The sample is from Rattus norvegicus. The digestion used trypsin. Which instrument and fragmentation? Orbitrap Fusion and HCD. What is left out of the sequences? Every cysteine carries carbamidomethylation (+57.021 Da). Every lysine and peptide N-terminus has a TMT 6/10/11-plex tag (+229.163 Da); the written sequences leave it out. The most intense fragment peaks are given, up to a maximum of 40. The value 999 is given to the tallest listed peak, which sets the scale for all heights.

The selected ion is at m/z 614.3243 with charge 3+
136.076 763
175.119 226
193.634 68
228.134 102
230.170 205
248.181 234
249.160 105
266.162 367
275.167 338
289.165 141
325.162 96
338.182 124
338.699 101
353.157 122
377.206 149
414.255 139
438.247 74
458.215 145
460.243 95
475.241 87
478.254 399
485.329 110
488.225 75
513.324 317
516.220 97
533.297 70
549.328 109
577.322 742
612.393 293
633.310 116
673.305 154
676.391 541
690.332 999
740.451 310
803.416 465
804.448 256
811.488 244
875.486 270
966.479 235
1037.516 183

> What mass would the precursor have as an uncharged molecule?
It comes to 1839.951 Da, via (m/z − 1.00728) × 3.

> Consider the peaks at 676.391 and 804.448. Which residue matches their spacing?
With a residue mass of 128.059, glutamine (Q) matches the gap of 128.057.

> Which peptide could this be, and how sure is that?
M[Oxidation]TVVQAYIGGTHYR
Reliability: almost certain, 99%

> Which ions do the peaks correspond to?
690.332 y(6)+; 136.076 imm Y; 577.322 b(3)+; 676.391 b(4)+; 803.416 y(7)+; 478.254 b(2)+; 513.324 b(3)-CH4SO+; 740.451 b(5)-CH4SO+; 612.393 b(4)-CH4SO+; 875.486 b(6)+; 804.448 b(5)+; 811.488 b(6)-CH4SO+; 966.479 y(8)+; 175.119 y(1)+; 230.170 tag ion; 1037.516 y(9)+; 673.305 y(6)-NH3+; 377.206 b(1)+; 458.215 y(3)-NH3+; 414.255 b(2)-CH4SO+; 338.182 y(2)+; 353.157 GGTH internal; 633.310 y(5)+; 549.328 a(3)+; 228.134 VQ internal; 460.243 b(2)-H2O+; 475.241 y(3)+

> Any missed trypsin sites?
Missed cleavages: none.

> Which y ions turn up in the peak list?
y1, y2, y3, y5, y6, y7, y8 and y9.